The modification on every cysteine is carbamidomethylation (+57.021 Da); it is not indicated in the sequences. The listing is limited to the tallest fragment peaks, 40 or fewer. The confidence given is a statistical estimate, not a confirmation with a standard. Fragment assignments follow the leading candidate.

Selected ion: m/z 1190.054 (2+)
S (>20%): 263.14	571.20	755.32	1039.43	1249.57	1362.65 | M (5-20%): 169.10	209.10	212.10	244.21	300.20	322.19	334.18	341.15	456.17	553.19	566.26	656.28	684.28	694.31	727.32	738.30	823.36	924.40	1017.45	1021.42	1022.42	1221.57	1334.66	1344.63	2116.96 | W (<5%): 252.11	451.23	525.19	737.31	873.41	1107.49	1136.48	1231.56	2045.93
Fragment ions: {"263.14": "y2 +PF", "334.18": "y3 +A", "1017.45": "y9", "209.10": "b2 +AH", "322.19": "b3 +L", "451.23": "b4 +E", "566.26": "b5 +D", "694.31": "b6 +Q", "823.36": "b7 +E", "924.40": "b8 +T", "1039.43": "b9 +D", "1136.48": "b10 +P", "1249.57": "b11 +L", "1362.65": "b12 +L", "2045.93": "b18", "2116.96": "b19 +A", "1021.42": "b9-18", "1231.56": "b11-18", "1344.63": "b12-18", "1221.57": "a11", "1334.66": "a12", "169.10": "int AP", "212.10": "int PN", "341.15": "int PNE", "456.17": "int PNED", "571.20": "int PNEDD", "684.28": "int PNEDDL", "1022.42": "b9-18 isotope"}
Candidate: AHLEDQETDPLLPNEDDLAPF
Reliability: high, 99%
Modifications: none
Monoisotopic mass: 2378.0914 Da
Bonds covered: 13 of 20
Precursor neutral mass: 2378.093 Da
Residues the ladder does not order: A1-H2, P13-L18, P20-F21

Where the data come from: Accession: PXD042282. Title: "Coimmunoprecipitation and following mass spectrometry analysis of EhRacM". Sample origin: Entamoeba histolytica HM-1:IMSS. Conditions of this sample: strain: HM-1:IMSS; material: trophozoites; genotype: empty vector (pEhEx-HA mock); treatment: DSP crosslinking; medium: BIS medium; extract: anti-HA co-immunoprecipitation eluate. Protease: trypsin. Mass spectrometer: Orbitrap Fusion Lumos.